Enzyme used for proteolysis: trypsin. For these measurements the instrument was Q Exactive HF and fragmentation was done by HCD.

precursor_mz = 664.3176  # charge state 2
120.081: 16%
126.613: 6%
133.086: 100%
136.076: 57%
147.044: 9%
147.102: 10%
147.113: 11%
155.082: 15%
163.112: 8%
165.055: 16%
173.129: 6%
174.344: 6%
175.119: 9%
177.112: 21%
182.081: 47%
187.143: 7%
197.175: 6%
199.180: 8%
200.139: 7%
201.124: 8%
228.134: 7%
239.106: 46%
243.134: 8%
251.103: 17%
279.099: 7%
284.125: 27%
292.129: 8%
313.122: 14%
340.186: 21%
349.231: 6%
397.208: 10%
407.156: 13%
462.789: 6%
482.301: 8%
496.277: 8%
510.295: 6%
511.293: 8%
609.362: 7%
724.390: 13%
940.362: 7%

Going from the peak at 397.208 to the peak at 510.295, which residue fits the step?
The gap comes to 113.087. The residue that fits is leucine or isoleucine (L/I), residue mass 113.084.

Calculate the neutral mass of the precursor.
From (m/z − 1.00728) × 2 we get 1326.621 Da.

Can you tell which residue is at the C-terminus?
Tyrosine [Y].

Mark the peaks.
182.081: y1 | 313.122: y2 | 155.082: b2 | 284.125: b3 | 397.208: b4 | 510.295: b5 | 609.362: b6 | 724.390: b7 | 482.301: a5 | 340.186: int. PEL | 407.156: int. DYQ | 136.076: immonium Y

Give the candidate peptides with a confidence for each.
GPELLVDYQMY
Confidence in the match: 0.99